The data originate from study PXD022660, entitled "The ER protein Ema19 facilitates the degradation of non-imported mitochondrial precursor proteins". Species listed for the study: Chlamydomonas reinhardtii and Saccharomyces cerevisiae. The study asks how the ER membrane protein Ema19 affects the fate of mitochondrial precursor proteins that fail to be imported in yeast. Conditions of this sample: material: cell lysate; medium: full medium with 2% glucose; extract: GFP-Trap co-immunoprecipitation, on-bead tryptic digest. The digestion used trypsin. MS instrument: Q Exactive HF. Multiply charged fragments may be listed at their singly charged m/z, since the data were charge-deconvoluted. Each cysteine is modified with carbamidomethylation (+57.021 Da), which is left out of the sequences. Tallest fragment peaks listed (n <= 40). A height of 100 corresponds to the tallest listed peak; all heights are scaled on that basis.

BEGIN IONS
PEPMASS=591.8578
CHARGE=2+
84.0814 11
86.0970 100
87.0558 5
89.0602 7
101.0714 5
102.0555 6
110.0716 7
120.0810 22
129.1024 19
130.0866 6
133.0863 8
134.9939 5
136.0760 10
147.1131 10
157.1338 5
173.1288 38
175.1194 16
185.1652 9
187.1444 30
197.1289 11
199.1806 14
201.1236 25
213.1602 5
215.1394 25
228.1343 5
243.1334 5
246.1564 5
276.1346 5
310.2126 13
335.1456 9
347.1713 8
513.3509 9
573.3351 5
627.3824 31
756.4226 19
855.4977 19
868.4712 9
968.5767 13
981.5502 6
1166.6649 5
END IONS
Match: ITLVEPEILR
How sure: confident, 99%
Competing matches: none found
Monoisotopic mass: 1181.7020 Da; Share of listed intensity explained: 54%; Cleavages seen: 5 of 9; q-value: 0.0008; Protein: Small ribosomal subunit protein uS9A (RPS16A, P0CX51); Residues: 36-45; Protein's organism: Saccharomyces cerevisiae; Termini: one end was not made by the enzyme
Assigned peaks: immonium L/I (86.0970), y5 (627.3824), a2 (187.1444), b2 (215.1394), y7 (855.4977), y6 (756.4226), y1 (175.1194), y8 (968.5767), b3-H2O (310.2126), b2-H2O (197.1289), int(LV-CO) (185.1652), immonium E (102.0555), int(EI) (243.1334), int(LV) (213.1602)